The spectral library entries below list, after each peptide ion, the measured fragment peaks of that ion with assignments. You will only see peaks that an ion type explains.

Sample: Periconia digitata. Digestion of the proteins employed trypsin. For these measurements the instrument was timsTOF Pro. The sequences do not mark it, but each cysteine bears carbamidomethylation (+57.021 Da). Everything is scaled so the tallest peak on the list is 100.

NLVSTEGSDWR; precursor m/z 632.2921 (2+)
310.174(11) (b3-NH3);
575.272(18) (y10^2);
620.274(43) (y5);
644.317(8) (b6);
749.334(17) (y6);
937.399(77) (y8);
1036.464(100) (y9)
Match probability: 99%

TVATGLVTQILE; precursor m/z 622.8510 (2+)
261.141(15) (y2);
343.195(14) (internal-TQI);
374.219(8) (y3);
412.219(9) (b5-H2O);
430.226(12) (b5);
442.262(17) (internal-LVTQ);
456.278(12) (internal-TQIL);
484.278(8) (y4-H2O);
515.318(9) (a6);
525.299(37) (b6-H2O);
543.309(46) (b6);
603.327(6) (y5);
614.386(10) (a7);
642.378(34) (b7);
702.400(13) (y6);
743.434(23) (b8);
853.473(90) (b9-H2O);
871.481(100) (b9);
966.557(35) (b10-H2O);
984.567(93) (b10);
1044.597(12) (y10)
Match probability: 99%

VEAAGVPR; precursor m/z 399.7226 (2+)
255.141(4) (y2-NH3);
272.170(3) (y2);
371.237(2) (y3);
428.255(20) (y4);
499.295(26) (y5);
553.303(1) (y6-NH3);
570.330(100) (y6);
681.359(6) (y7-H2O);
699.373(46) (y7);
798.436(2) (prec)
Match probability: 99%